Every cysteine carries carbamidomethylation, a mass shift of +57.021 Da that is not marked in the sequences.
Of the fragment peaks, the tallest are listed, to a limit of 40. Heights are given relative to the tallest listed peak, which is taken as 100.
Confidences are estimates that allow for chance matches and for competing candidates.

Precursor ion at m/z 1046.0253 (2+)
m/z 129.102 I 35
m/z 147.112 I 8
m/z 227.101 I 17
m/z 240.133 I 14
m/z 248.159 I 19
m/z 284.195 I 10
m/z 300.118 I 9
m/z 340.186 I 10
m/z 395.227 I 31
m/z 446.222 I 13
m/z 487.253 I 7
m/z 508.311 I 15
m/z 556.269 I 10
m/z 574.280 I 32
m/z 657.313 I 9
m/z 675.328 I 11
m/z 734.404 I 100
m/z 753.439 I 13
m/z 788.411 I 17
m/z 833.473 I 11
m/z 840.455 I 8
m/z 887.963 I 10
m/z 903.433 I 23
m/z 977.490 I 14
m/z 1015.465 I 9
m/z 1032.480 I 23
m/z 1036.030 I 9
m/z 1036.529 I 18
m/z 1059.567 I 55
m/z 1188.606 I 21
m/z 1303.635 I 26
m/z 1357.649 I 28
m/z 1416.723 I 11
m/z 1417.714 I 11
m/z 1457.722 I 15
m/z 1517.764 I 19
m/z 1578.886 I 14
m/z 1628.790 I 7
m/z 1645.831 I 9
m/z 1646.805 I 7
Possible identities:
* TSEKQTLDEPEVPEIFTK: 99%
Modifications: none | Elemental formula: C92H147N21O34 | Calculated mass: 2090.0419 Da | Backbone bonds with an ion: 12 of 17 | Source protein: Zinc finger CCHC domain-containing protein 8 (ZCCHC8, Q6NZY4) | Position in protein: 572-589 | Precursor neutral mass: 2090.036 Da
Peaks accounted for:
129.102 → y1-H2O
147.112 → y1
227.101 → int. EP
248.159 → y2
300.118 → b3-H2O
340.186 → int. PEI
395.227 → y3
446.222 → b4
487.253 → int. PEIF
508.311 → y4
556.269 → b5-H2O
574.280 → b5
657.313 → b6-H2O
675.328 → b6
734.404 → y6
788.411 → b7
833.473 → y7
903.433 → b8
1032.480 → b9
1059.567 → y9
1188.606 → y10
1303.635 → y11
1357.649 → b12
1416.723 → y12
1417.714 → y12 M+1
1517.764 → y13
1628.790 → y14-NH3
1645.831 → y14

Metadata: The origin of the sample is Homo sapiens. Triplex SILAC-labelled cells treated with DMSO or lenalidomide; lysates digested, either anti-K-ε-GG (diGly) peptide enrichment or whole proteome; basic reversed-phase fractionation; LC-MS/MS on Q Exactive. Sample conditions: extract: whole proteome; method: triplex SILAC (light/medium/heavy), basic reversed-phase fractionation, Q Exactive; silac mix: light lenalidomide 1 uM, medium lenalidomide 10 uM, heavy DMSO; fraction: 19. The proteins underwent trypsin digestion. The spectra were recorded with HCD fragmentation.